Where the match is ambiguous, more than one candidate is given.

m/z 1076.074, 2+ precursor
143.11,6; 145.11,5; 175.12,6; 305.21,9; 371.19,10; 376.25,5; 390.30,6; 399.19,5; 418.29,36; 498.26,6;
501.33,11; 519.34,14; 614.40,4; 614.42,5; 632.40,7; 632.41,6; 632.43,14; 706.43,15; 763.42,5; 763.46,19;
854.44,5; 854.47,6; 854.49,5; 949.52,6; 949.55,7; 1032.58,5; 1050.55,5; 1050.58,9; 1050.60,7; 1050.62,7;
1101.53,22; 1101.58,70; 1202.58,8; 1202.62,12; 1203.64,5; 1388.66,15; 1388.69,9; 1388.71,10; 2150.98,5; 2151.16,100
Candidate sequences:
#1 [iTRAQ8plex]-ITIMWTPPQSPVTGYR 0.90
PTMs: an iTRAQ 8-plex tag on the N-terminus
Monoisotopic mass: 2150.1501 Da
Explained intensity: 62%
Bonds covered: 7 of 15
Organism: Felis catus
Assigned peaks: 175.12 y1 | 1101.58 y10 | 1202.62 y11 | 1388.69 y12 | 418.29 b1 | 519.34 b2 | 632.43 b3 | 763.46 b4 | 949.55 b5 | 1050.60 b6 | 501.33 b2-H2O | 614.42 b3-H2O | 1032.58 b6-H2O | 390.30 a1 | 2151.16 precursor

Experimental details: The specimen is from Felis catus. The sample: time: 7 days post-infection. Peptides were generated by digestion with trypsin. The instrument in this experiment was TripleTOF 5600.